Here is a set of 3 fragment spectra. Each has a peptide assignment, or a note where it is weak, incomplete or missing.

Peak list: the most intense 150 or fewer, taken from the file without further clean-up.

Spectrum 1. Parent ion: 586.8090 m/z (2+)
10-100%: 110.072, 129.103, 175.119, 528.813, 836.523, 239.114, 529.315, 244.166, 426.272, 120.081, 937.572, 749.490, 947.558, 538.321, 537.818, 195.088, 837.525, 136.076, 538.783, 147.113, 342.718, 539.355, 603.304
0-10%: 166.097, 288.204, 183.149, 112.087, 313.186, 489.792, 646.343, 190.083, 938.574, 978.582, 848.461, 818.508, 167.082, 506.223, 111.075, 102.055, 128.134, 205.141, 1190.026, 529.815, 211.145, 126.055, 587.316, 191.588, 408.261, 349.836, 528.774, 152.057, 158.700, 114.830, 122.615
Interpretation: HTSPLIIS(ph)PK
Confidence: 0.99
Modifications: phosphorylation on S8
Calculated mass: 1171.6002 Da
Mass error: +2.7 ppm
Backbone bonds with an ion: 3 of 9
Measured neutral mass: 1171.603 Da
Labelled peaks:
mz,ion
110.072,imm H
129.103,y1-18
836.523,y8-98
239.114,b2
244.166,y2
426.272,y4-98
937.572,y9-98
749.490,y7-98
538.321,precursor-98^2+i
537.818,precursor-98^2
837.525,y8-98+i
147.113,y1
539.355,y5-98
183.149,int. PL-28
313.186,y3-98
938.574,y9-98+i
506.223,y4-18
111.075,imm H+i
211.145,int. PL

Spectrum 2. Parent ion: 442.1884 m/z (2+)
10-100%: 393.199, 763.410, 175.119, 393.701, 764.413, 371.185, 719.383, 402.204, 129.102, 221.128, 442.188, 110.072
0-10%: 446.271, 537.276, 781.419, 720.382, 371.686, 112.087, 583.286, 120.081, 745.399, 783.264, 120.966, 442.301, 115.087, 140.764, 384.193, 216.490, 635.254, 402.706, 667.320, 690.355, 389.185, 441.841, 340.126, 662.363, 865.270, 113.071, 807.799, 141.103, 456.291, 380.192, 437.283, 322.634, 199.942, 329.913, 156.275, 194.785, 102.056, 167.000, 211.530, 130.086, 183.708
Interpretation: unknown
Measured neutral mass: 882.362 Da

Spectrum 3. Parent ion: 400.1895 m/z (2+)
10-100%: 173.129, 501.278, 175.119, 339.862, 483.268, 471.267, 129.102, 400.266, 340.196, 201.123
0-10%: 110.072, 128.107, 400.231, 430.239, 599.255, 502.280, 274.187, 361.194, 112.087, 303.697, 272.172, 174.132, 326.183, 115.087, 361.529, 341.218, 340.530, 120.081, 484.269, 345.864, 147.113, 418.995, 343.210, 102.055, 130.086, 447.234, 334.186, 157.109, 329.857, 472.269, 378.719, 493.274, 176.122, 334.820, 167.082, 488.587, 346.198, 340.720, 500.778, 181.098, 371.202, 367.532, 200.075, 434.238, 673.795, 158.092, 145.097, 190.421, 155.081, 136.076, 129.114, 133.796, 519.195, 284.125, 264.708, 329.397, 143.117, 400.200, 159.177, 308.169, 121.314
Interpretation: SIASS(ph)VR
Confidence: 0.60
Other candidates: SIAS(ph)SVR - 0.35
Measured neutral mass: 798.364 Da
Labelled peaks, taking the likeliest candidate:
mz,ion
173.129,a2
501.278,y5-98
175.119,y1
201.123,b2
430.239,y4-98
599.255,y5
502.280,y5-98+i
274.187,y2
112.087,imm R-17
174.132,a2+i
343.210,y3-98
157.109,y1-18
176.122,y1+i
158.092,y1-17
129.114,imm R

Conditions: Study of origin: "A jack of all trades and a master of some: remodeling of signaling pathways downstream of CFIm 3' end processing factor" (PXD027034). This one is from Homo sapiens. Sample conditions: material: cultured cells (cell line). The instrument in this experiment was Q Exactive HF.